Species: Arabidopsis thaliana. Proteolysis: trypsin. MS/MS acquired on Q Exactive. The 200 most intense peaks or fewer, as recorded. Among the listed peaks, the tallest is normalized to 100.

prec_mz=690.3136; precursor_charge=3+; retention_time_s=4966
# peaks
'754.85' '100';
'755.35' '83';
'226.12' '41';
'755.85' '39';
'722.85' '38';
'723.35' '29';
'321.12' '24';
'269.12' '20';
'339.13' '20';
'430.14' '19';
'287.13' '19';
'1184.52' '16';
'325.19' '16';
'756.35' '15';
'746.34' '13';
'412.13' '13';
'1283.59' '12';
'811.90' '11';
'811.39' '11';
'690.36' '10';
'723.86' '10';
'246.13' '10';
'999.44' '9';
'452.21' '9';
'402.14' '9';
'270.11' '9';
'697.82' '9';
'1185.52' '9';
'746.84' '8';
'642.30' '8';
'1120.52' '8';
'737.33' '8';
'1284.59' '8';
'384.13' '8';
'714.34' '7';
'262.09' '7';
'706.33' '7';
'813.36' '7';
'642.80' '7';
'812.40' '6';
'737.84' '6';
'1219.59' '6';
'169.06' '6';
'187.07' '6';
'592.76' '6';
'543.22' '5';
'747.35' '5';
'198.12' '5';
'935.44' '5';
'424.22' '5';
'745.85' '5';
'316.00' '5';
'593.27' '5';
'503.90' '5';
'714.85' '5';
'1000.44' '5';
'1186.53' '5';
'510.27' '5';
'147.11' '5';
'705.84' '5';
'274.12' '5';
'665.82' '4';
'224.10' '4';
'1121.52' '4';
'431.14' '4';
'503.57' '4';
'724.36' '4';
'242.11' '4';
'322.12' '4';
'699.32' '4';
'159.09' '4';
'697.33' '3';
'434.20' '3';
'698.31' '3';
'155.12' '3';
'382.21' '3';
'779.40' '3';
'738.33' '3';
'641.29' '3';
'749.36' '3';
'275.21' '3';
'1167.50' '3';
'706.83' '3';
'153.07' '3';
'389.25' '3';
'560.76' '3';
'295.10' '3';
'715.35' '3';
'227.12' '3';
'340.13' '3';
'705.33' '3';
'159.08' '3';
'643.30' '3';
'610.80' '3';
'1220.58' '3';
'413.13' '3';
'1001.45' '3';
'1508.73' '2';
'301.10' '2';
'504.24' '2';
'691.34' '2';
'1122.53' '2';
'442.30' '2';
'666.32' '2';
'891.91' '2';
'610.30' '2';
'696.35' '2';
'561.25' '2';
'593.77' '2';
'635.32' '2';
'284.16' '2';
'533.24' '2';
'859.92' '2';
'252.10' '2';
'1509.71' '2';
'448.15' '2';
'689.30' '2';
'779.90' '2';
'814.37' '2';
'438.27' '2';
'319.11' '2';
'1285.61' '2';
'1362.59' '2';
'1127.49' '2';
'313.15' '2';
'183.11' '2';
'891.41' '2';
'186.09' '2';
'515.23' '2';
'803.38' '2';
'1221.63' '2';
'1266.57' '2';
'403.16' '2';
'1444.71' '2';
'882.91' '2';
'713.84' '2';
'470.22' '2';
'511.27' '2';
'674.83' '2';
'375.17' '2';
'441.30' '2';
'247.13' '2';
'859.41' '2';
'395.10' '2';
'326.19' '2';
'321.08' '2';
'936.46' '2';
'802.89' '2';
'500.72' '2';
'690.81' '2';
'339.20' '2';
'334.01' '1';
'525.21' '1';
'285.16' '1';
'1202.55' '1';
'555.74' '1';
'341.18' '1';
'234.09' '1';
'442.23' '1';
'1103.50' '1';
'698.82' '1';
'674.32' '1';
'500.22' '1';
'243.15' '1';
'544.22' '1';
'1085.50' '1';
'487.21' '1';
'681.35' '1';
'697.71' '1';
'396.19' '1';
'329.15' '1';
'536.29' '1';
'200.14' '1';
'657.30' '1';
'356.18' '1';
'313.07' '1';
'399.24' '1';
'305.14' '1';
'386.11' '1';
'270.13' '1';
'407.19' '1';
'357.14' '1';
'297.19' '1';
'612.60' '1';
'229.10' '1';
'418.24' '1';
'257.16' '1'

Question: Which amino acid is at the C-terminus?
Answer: That is lysine (K).

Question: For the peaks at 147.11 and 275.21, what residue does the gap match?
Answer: A difference of 128.10 is observed; it matches lysine (K), residue mass 128.09.

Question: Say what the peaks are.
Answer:
m/z 147.11: y1
m/z 275.21: y2
m/z 389.25: y3
m/z 536.29: y4
m/z 699.32: y5
m/z 813.36: y6
m/z 999.44: y7
m/z 500.22: y7^2
m/z 1127.49: y8
m/z 1184.52: y9
m/z 592.76: y9^2
m/z 1283.59: y10
m/z 642.30: y10^2
m/z 706.33: y11^2
m/z 754.85: y12^2
m/z 811.39: y13^2
m/z 891.41: y14^2
m/z 187.07: b2
m/z 448.15: b4
m/z 635.32: y5-CH4SO
m/z 749.36: y6-CH4SO
m/z 935.44: y7-CH4SO
m/z 555.74: y8-NH3^2
m/z 1120.52: y9-CH4SO
m/z 1167.50: y9-NH3
m/z 560.76: y9-CH4SO^2
m/z 1219.59: y10-CH4SO
m/z 1266.57: y10-NH3
m/z 610.30: y10-CH4SO^2
m/z 674.32: y11-CH4SO^2
m/z 697.82: y11-NH3^2
m/z 1444.71: y12-CH4SO
m/z 722.85: y12-CH4SO^2
m/z 746.34: y12-NH3^2
m/z 779.40: y13-CH4SO^2
m/z 802.89: y13-NH3^2
m/z 859.41: y14-CH4SO^2
m/z 169.06: b2-H2O
m/z 270.11: b3-H2O
m/z 430.14: b4-H2O
m/z 543.22: b5-H2O
m/z 159.08: a2
m/z 285.16: int(QVG)
m/z 301.10: int(GTC(+57.02)-H2O)
m/z 319.11: int(GTC(+57.02))
m/z 325.19: int(PQV)
m/z 339.20: int(LPQ)
m/z 375.17: int(TC(+57.02)L)
m/z 382.21: int(PQVG)
m/z 438.27: int(LPQV)
m/z 510.27: int(PQVGQ)
m/z 696.35: int(PQVGQW)
m/z 159.09: imm. W
m/z 326.19: int(PQV) M+1
m/z 431.14: b4-H2O M+1
m/z 500.72: y7^2 M+1
m/z 511.27: int(PQVGQ) M+1
m/z 593.27: y9^2 M+1
m/z 593.77: y9^2 M+2
m/z 610.80: y10-CH4SO^2 M+1
m/z 642.80: y10^2 M+1
m/z 643.30: y10^2 M+2
m/z 674.83: y11-CH4SO^2 M+1
m/z 698.31: y11-NH3^2 M+1
m/z 698.82: y11-NH3^2 M+2
m/z 706.83: y11^2 M+1
m/z 723.35: y12-CH4SO^2 M+1
m/z 723.86: y12-CH4SO^2 M+2
m/z 724.36: y12-CH4SO^2 M+3
m/z 746.84: y12-NH3^2 M+1
m/z 755.35: y12^2 M+1
m/z 755.85: y12^2 M+2
m/z 756.35: y12^2 M+3
m/z 779.90: y13-CH4SO^2 M+1
m/z 811.90: y13^2 M+1
m/z 812.40: y13^2 M+2
m/z 814.37: y6 M+1
m/z 891.91: y14^2 M+1
m/z 936.46: y7-CH4SO M+1
m/z 1000.44: y7 M+1
m/z 1001.45: y7 M+2
m/z 1121.52: y9-CH4SO M+1
m/z 1122.53: y9-CH4SO M+2
m/z 1185.52: y9 M+1
m/z 1186.53: y9 M+2
m/z 1220.58: y10-CH4SO M+1
m/z 1284.59: y10 M+1

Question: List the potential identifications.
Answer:
  EGTC(+57.02)LPQVGQWNM(+31.99)M(+15.99)NKK - 90%

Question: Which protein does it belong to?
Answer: Protein argonaute 1 (AGO1, O04379), residues 579 to 595 (shared; other genes: 2).

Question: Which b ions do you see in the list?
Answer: b2 and b4.